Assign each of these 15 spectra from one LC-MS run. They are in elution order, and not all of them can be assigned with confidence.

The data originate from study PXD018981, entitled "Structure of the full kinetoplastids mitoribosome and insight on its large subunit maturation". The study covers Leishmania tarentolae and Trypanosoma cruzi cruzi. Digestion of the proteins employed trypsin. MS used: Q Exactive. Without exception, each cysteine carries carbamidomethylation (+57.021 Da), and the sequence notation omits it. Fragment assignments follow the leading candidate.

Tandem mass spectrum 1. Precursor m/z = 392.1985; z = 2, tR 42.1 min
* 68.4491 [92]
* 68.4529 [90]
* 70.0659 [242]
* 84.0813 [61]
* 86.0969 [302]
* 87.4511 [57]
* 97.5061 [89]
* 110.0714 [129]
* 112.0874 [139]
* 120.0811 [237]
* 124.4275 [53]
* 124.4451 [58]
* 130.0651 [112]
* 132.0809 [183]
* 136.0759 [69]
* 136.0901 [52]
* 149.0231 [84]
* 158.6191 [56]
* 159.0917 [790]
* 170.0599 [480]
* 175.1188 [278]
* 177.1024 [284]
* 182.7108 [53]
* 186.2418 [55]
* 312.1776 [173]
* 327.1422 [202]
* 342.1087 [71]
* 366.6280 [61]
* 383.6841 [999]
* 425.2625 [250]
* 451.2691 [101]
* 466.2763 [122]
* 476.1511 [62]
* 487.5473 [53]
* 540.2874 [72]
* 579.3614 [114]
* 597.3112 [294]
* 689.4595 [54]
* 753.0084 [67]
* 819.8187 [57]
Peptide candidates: no confident match

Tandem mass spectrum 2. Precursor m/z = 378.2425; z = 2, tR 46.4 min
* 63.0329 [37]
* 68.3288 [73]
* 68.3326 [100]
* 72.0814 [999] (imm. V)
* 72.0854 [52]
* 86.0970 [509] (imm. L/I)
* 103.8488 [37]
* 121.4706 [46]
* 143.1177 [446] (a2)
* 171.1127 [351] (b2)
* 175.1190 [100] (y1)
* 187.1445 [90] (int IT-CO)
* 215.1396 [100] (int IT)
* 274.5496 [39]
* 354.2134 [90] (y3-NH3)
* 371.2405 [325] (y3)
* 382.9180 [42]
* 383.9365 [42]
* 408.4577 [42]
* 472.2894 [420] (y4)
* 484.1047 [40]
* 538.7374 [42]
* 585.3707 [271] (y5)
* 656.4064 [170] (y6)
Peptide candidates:
#1 VAITPVR (very likely, 95%)
Intensity explained: 87%

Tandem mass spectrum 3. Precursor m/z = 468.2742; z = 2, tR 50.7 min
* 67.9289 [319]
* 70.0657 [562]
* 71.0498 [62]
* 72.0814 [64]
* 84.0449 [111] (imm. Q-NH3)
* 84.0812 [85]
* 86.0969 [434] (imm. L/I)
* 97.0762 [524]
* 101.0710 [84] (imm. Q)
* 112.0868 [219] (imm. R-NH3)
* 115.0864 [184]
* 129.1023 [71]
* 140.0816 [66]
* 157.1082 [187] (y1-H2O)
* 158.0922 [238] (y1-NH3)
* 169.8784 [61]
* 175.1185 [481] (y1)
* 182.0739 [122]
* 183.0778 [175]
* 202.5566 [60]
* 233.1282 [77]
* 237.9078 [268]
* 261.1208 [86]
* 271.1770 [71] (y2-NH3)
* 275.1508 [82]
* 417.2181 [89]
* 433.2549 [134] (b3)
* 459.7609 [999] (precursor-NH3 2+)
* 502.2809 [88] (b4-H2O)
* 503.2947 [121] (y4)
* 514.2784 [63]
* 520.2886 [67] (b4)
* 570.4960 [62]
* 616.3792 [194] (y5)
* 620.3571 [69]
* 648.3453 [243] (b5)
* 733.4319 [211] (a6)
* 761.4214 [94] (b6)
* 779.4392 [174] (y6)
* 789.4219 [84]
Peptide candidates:
#1 RYLSQLR (very likely, 95%)
Intensity explained: 56%

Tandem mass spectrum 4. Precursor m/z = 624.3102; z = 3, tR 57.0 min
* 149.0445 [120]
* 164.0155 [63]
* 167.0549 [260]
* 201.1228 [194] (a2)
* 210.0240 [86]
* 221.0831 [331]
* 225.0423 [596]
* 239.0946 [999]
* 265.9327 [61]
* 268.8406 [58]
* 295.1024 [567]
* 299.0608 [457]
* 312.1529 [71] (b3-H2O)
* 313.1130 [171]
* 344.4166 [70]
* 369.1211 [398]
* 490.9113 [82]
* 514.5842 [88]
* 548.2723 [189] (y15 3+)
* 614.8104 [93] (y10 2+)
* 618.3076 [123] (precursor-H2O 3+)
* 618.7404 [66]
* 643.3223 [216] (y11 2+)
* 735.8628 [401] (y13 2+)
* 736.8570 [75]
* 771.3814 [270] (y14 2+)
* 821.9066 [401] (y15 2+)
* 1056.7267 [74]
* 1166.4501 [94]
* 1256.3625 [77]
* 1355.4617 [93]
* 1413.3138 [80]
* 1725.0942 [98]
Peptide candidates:
#1 EVTAGQGHDFAQVRAER (very likely, 90%)
Intensity explained: 28%

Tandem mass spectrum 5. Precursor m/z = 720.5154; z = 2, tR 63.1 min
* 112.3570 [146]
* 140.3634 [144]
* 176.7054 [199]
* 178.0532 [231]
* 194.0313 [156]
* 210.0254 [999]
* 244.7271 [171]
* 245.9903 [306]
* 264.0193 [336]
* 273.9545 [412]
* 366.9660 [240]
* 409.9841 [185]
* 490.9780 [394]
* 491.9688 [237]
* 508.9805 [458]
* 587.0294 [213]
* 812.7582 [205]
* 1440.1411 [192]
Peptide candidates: no confident match

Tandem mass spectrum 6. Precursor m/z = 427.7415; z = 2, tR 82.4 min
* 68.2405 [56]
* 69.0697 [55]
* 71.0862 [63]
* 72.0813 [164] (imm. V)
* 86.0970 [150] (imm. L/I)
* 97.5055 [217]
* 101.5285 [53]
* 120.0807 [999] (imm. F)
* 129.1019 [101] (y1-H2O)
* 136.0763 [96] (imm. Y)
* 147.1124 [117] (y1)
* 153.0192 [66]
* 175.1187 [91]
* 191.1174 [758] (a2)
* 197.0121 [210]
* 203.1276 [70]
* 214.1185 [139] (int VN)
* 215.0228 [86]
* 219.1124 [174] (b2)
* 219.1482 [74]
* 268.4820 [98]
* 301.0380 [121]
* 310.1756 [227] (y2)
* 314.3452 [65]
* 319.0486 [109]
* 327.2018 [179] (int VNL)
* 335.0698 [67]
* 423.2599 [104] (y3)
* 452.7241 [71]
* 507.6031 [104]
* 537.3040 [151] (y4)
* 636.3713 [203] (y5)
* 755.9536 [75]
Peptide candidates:
#1 AFVNLYK (very likely, 90%)
Intensity explained: 67%

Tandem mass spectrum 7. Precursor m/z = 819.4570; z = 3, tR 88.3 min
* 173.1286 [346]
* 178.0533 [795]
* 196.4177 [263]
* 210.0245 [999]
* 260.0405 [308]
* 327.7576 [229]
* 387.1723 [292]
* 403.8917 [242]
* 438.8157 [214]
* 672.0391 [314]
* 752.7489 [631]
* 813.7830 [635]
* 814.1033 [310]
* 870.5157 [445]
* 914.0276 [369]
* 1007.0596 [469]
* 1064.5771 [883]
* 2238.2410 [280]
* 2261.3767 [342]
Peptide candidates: no confident match

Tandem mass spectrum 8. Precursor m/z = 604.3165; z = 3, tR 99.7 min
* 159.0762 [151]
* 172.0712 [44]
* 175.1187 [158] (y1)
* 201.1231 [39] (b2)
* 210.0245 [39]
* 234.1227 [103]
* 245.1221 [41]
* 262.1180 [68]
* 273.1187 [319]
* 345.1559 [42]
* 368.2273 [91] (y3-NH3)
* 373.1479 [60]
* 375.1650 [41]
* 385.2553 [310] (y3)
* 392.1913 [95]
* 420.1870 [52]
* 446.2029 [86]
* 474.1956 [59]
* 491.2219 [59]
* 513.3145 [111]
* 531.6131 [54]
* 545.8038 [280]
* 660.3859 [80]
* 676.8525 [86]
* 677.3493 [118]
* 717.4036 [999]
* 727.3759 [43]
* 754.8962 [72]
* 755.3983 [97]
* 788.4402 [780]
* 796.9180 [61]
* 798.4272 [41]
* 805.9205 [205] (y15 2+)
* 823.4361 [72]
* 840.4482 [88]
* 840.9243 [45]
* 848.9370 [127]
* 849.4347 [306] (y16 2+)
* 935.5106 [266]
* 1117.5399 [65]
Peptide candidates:
#1 LSVYTSSSGCATVIPLR (toss-up, 45%)
Probable second peptide in the scan: TGNFAGFQPLR [z=2] - b2 = 159.0762 | b3 = 273.1187 | b4 = 420.1870 | b5 = 491.2219 | y4 = 513.3145 | y5 = 660.3859 | y6 = 717.4036 | y7 = 788.4402 | y8 = 935.5106

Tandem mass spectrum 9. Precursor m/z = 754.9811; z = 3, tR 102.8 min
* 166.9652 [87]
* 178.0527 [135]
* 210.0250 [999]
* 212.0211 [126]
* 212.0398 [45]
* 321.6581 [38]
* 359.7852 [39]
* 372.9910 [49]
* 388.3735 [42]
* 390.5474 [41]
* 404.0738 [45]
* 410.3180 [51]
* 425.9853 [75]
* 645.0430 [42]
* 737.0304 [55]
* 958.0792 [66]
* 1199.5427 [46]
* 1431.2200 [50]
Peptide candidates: unidentified

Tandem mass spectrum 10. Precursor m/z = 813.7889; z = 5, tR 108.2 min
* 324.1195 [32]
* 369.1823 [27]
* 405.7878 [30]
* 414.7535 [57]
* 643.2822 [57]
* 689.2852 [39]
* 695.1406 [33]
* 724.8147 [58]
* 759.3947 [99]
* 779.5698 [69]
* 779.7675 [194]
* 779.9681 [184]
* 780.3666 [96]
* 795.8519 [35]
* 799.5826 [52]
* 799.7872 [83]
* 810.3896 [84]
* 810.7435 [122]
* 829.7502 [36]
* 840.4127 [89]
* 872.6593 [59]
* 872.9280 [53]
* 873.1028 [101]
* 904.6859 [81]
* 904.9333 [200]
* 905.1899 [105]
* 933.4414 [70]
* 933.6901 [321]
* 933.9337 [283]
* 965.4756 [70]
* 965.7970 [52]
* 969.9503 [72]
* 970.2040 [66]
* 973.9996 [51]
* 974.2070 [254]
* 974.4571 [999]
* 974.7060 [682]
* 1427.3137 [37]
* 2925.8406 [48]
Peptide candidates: no peptide assigned

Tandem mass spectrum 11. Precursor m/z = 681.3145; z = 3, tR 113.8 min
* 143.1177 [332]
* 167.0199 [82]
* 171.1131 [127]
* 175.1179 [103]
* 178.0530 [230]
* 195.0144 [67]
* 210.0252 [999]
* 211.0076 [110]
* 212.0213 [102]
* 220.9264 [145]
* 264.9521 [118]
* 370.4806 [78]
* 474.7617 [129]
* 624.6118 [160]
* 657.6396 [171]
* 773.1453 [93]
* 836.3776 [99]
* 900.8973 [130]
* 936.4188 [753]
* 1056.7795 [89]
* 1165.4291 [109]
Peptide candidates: no reliable match

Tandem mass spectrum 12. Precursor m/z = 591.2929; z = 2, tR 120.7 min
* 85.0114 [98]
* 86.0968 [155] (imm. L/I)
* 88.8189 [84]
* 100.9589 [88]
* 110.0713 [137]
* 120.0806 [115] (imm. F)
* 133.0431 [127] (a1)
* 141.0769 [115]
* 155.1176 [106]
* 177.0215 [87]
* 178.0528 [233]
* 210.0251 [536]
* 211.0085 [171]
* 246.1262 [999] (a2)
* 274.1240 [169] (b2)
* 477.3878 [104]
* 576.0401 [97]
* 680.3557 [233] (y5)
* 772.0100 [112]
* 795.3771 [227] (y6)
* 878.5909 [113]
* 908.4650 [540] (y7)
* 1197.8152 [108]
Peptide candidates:
#1 CILDFCVVR (likely, 75%)

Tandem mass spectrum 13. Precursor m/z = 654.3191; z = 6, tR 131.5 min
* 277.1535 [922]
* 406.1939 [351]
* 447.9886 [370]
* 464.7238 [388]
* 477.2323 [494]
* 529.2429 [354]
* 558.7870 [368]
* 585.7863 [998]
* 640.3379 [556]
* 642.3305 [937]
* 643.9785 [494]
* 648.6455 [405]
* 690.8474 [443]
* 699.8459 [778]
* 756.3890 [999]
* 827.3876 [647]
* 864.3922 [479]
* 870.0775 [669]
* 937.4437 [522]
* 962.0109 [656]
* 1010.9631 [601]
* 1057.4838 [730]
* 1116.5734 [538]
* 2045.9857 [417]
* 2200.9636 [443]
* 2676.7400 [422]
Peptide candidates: unknown

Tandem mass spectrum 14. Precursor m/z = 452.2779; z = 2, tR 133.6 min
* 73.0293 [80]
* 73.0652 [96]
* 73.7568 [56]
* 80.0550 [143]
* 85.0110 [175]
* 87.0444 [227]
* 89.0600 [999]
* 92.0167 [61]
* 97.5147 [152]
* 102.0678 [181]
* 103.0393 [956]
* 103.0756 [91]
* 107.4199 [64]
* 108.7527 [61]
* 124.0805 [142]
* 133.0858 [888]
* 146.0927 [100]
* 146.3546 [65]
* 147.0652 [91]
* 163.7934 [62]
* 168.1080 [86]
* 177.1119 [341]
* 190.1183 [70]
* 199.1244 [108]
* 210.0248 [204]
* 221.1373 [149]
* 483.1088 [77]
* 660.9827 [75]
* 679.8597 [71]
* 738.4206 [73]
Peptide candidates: unknown

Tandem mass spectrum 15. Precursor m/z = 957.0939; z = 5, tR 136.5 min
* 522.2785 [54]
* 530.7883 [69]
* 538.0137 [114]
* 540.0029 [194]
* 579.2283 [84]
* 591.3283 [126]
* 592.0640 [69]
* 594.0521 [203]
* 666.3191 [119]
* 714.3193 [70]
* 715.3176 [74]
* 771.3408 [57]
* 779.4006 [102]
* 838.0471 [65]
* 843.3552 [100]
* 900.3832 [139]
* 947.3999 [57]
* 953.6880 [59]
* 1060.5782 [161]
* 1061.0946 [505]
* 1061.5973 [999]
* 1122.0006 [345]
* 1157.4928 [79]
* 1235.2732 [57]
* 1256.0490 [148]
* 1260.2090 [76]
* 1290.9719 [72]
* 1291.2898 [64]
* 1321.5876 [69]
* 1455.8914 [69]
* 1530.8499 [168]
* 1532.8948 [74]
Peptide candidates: unknown